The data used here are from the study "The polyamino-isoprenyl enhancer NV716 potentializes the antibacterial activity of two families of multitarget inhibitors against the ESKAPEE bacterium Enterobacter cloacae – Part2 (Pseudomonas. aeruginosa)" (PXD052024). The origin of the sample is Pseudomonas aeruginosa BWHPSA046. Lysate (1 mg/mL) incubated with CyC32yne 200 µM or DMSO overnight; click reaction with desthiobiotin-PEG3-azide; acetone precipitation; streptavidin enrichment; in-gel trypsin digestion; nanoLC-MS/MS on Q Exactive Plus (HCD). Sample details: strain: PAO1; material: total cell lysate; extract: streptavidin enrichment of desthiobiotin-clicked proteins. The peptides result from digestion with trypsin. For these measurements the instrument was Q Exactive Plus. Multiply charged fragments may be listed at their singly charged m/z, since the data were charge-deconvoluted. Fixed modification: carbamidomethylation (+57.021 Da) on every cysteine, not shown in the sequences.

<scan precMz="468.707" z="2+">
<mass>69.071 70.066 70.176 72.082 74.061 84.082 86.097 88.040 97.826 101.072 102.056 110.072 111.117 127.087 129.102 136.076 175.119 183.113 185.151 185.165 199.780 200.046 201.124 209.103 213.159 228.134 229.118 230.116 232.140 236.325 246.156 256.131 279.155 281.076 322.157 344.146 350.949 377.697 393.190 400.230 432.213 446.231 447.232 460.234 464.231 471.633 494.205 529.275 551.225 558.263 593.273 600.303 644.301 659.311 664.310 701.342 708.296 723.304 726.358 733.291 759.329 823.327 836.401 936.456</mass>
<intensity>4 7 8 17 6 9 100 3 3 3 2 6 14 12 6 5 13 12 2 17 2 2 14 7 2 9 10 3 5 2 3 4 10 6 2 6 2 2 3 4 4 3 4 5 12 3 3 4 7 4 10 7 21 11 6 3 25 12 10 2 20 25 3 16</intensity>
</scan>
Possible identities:
#1 LDDEAM[Oxidation]AR	99%
Modified residues: oxidation on M6
Theoretical neutral mass: 935.4018 Da
Explained intensity: 49%
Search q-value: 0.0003
Precursor neutral mass: 935.399 Da
Order taken from the database: none
Peak assignments:
- 175.119: y(1)
- 246.156: y(2)
- 393.190: y(3)
- 464.231: y(4)
- 593.273: y(5)
- 708.296: y(6)
- 823.327: y(7)
- 229.118: b(2)
- 344.146: b(3)
- 400.230: y(4)-CH4SO
- 529.275: y(5)-CH4SO
- 644.301: y(6)-CH4SO
- 759.329: y(7)-CH4SO
- 201.124: a(2)
- 86.097: imm(L/I)
- 88.040: imm(D)
- 102.056: imm(E)